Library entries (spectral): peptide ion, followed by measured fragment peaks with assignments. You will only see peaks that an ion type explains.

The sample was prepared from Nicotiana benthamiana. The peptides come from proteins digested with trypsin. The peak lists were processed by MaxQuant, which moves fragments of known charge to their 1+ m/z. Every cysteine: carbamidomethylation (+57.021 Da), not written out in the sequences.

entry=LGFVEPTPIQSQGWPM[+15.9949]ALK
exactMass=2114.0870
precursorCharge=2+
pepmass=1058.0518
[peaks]
	Ion at 120.081, int. 2537 (imm(F))
	Ion at 147.113, int. 383 (y1)
	Ion at 171.113, int. 353 (b2)
	Ion at 199.108, int. 372 (internal PT)
	Ion at 205.097, int. 323 (internal GF)
	Ion at 219.149, int. 485 (internal FV-CO)
	Ion at 229.118, int. 629 (internal VE)
	Ion at 247.144, int. 284 (internal FV)
	Ion at 260.197, int. 243 (y2)
	Ion at 304.165, int. 736 (internal GFV)
	Ion at 316.132, int. 265 (internal PM[+15.9949]A)
	Ion at 318.181, int. 2920 (b3)
	Ion at 331.234, int. 273 (y3)
	Ion at 339.202, int. 341 (internal PIQ)
	Ion at 376.186, int. 266 (internal FVE)
	Ion at 389.254, int. 1396 (a4)
	Ion at 409.244, int. 240 (internal PTPI)
	Ion at 417.249, int. 991 (b4)
	Ion at 429.214, int. 574 (internal PM[+15.9949]AL)
	Ion at 433.208, int. 1169 (internal GFVE)
	Ion at 511.323, int. 925 (y5-CH4SO)
	Ion at 518.297, int. 1260 (a5)
	Ion at 528.281, int. 214 (b5-H2O)
	Ion at 537.303, int. 264 (internal PTPIQ)
	Ion at 546.292, int. 1192 (b5)
	Ion at 575.322, int. 3774 (y5)
	Ion at 726.379, int. 330 (b7-H2O)
	Ion at 744.393, int. 906 (b7)
	Ion at 761.400, int. 350 (y6)
	Ion at 818.422, int. 1152 (y7)
	Ion at 946.481, int. 451 (y8)
	Ion at 954.529, int. 239 (b9)
	Ion at 969.514, int. 404 (y9-CH4SO)
	Ion at 1033.513, int. 1438 (y9)
	Ion at 1097.576, int. 387 (y10-CH4SO)
	Ion at 1144.550, int. 419 (y10-NH3)
	Ion at 1161.571, int. 1287 (y10)
	Ion at 1307.711, int. 1887 (y12-CH4SO)
	Ion at 1354.687, int. 439 (b13)
	Ion at 1371.707, int. 7104 (y12)
	Ion at 1408.755, int. 238 (y13-CH4SO)
	Ion at 1472.755, int. 815 (y13)
	Ion at 1505.809, int. 2637 (y14-CH4SO)
	Ion at 1551.797, int. 947 (y14-H2O)
	Ion at 1569.808, int. 10000 (y14)
	Ion at 1634.853, int. 401 (y15-CH4SO)
	Ion at 1680.837, int. 353 (y15-H2O)
	Ion at 1698.852, int. 1726 (y15)
END
Confidence: 99%

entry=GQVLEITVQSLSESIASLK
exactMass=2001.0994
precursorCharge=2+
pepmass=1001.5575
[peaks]
	Ion at 147.113, int. 586 (y1)
	Ion at 169.061, int. 580 (b2-NH3)
	Ion at 186.087, int. 4497 (b2)
	Ion at 213.160, int. 555 (internal VL)
	Ion at 243.134, int. 743 (internal LE)
	Ion at 260.197, int. 428 (y2)
	Ion at 285.156, int. 4919 (b3)
	Ion at 342.202, int. 1049 (internal VLE)
	Ion at 347.229, int. 1068 (y3)
	Ion at 370.245, int. 425 (a4)
	Ion at 398.240, int. 1350 (b4)
	Ion at 418.265, int. 1388 (y4)
	Ion at 499.287, int. 915 (a5)
	Ion at 509.272, int. 608 (b5-H2O)
	Ion at 510.253, int. 505 (b5-NH3)
	Ion at 527.282, int. 2683 (b5)
	Ion at 531.351, int. 462 (y5)
	Ion at 612.371, int. 591 (a6)
	Ion at 618.382, int. 1316 (y6)
	Ion at 623.339, int. 431 (b6-NH3)
	Ion at 640.366, int. 1454 (b6)
	Ion at 723.400, int. 715 (b7-H2O)
	Ion at 741.415, int. 840 (b7)
	Ion at 747.424, int. 795 (y7)
	Ion at 822.471, int. 1194 (b8-H2O)
	Ion at 834.454, int. 3188 (y8)
	Ion at 840.483, int. 584 (b8)
	Ion at 947.540, int. 1318 (y9)
	Ion at 1034.572, int. 4719 (y10)
	Ion at 1144.620, int. 449 (y11-H2O)
	Ion at 1145.607, int. 1945 (y11-NH3)
	Ion at 1162.630, int. 7261 (y11)
	Ion at 1261.699, int. 4158 (y12)
	Ion at 1344.731, int. 1000 (y13-H2O)
	Ion at 1362.746, int. 10000 (y13)
	Ion at 1475.830, int. 4819 (y14)
	Ion at 1586.858, int. 504 (y15-H2O)
	Ion at 1604.873, int. 3545 (y15)
	Ion at 1717.959, int. 1385 (y16)
END
Confidence: 99%

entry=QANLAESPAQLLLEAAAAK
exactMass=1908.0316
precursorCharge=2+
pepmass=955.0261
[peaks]
	Ion at 101.071, int. 1015 (a1)
	Ion at 129.102, int. 1143 (y1-H2O)
	Ion at 147.113, int. 1241 (y1)
	Ion at 172.108, int. 453 (a2)
	Ion at 183.077, int. 506 (b2-NH3)
	Ion at 186.088, int. 571 (internal AN)
	Ion at 200.103, int. 2698 (b2)
	Ion at 200.139, int. 683 (y2-H2O)
	Ion at 218.150, int. 635 (y2)
	Ion at 228.134, int. 956 (internal NL)
	Ion at 289.186, int. 657 (y3)
	Ion at 296.136, int. 482 (b3-H2O)
	Ion at 297.120, int. 2167 (b3-NH3)
	Ion at 299.171, int. 1147 (internal ANL)
	Ion at 314.146, int. 2495 (b3)
	Ion at 360.224, int. 549 (y4)
	Ion at 399.235, int. 744 (a4)
	Ion at 409.220, int. 880 (b4-H2O)
	Ion at 410.204, int. 2861 (b4-NH3)
	Ion at 427.231, int. 1608 (b4)
	Ion at 431.262, int. 966 (y5)
	Ion at 481.241, int. 2062 (b5-NH3)
	Ion at 498.267, int. 983 (b5)
	Ion at 560.304, int. 1042 (y6)
	Ion at 598.356, int. 757 (y12^2)
	Ion at 609.300, int. 437 (b6-H2O)
	Ion at 610.285, int. 775 (b6-NH3)
	Ion at 627.310, int. 1030 (b6)
	Ion at 673.389, int. 991 (y7)
	Ion at 714.343, int. 468 (b7)
	Ion at 786.474, int. 1103 (y8)
	Ion at 899.559, int. 630 (y9)
	Ion at 1027.617, int. 870 (y10)
	Ion at 1195.706, int. 10000 (y12)
	Ion at 1282.738, int. 7559 (y13)
	Ion at 1393.773, int. 673 (y14-H2O)
	Ion at 1411.780, int. 6421 (y14)
	Ion at 1482.817, int. 6050 (y15)
	Ion at 1595.899, int. 1096 (y16)
	Ion at 1709.951, int. 482 (y17)
END
Confidence: 99%

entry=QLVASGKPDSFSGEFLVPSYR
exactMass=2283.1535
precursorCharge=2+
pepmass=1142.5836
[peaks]
	Ion at 175.119, int. 175 (y1)
	Ion at 186.123, int. 257 (internal GK)
	Ion at 214.155, int. 267 (a2)
	Ion at 242.150, int. 483 (b2)
	Ion at 273.155, int. 231 (internal SGK)
	Ion at 323.207, int. 105 (b3-H2O)
	Ion at 324.191, int. 310 (b3-NH3)
	Ion at 341.218, int. 527 (b3)
	Ion at 344.193, int. 196 (internal ASGK)
	Ion at 394.245, int. 109 (b4-H2O)
	Ion at 395.227, int. 244 (b4-NH3)
	Ion at 412.255, int. 262 (b4)
	Ion at 482.260, int. 117 (b5-NH3)
	Ion at 499.287, int. 159 (b5)
	Ion at 505.240, int. 138 (y4-NH3)
	Ion at 522.266, int. 2289 (y4)
	Ion at 621.334, int. 326 (y5)
	Ion at 666.391, int. 312 (b7-H2O)
	Ion at 684.403, int. 349 (b7)
	Ion at 734.419, int. 134 (y6)
	Ion at 881.487, int. 233 (y7)
	Ion at 896.482, int. 180 (b9)
	Ion at 1067.551, int. 189 (y9)
	Ion at 1154.583, int. 286 (y10)
	Ion at 1301.651, int. 172 (y11)
	Ion at 1388.683, int. 639 (y12)
	Ion at 1503.708, int. 125 (y13)
	Ion at 1600.762, int. 4155 (y14)
	Ion at 1663.832, int. 109 (b16)
	Ion at 1728.859, int. 421 (y15)
	Ion at 1745.877, int. 290 (b17-NH3)
	Ion at 1762.899, int. 479 (b17)
	Ion at 1785.878, int. 560 (y16)
	Ion at 1872.910, int. 627 (y17)
	Ion at 1943.948, int. 865 (y18)
	Ion at 2043.015, int. 585 (y19)
	Ion at 2156.098, int. 113 (y20)
	Ion at 2284.156, int. 10000 (precursor)
END
Confidence: 99%